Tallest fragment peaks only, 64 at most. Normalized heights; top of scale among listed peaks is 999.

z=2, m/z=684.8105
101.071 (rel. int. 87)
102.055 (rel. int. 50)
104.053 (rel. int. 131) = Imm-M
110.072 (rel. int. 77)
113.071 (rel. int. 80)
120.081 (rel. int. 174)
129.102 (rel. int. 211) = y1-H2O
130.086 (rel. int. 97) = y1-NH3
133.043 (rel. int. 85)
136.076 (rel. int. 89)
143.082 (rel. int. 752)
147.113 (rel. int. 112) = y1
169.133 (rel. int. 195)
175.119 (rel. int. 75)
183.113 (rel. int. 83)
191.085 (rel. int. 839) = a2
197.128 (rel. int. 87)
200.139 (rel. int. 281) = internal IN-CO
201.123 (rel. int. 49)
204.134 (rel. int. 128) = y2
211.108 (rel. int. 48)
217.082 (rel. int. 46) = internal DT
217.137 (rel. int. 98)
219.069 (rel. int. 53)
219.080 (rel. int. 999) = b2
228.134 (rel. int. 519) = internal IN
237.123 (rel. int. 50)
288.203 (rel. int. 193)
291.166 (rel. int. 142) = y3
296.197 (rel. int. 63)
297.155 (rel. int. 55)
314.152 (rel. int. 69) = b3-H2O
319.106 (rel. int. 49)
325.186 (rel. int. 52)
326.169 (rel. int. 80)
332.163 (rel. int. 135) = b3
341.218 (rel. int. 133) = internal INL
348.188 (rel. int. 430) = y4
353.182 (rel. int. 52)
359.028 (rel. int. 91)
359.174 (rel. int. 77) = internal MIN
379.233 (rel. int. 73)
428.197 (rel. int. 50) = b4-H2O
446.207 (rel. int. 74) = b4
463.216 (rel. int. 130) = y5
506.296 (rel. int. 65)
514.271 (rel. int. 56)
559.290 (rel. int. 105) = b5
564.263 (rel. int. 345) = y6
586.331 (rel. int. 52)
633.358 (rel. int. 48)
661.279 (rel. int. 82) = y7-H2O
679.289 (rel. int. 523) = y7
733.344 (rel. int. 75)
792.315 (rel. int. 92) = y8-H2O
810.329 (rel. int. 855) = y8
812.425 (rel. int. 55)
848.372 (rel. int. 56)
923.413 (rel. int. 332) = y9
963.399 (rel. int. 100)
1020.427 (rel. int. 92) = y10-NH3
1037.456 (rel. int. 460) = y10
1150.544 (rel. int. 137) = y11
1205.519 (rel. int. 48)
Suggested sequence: SMINLMDTDGSGK
Assignment confidence: near certain, 99%
Competing matches: none
Modified residues: none
Calculated mass: 1367.6061 Da
Mass error: +0.3 ppm
Bonds covered: 11 of 12
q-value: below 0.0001
Observed mass: 1367.606 Da
Residues whose order the peaks leave open: S1-M2

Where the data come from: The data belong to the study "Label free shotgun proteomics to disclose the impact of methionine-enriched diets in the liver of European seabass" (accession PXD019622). The sample is from Dicentrarchus labrax. Conditions of this sample: material: liver; time: 85 days of feeding. Proteins were proteolysed with trypsin. MS/MS acquired on Q Exactive.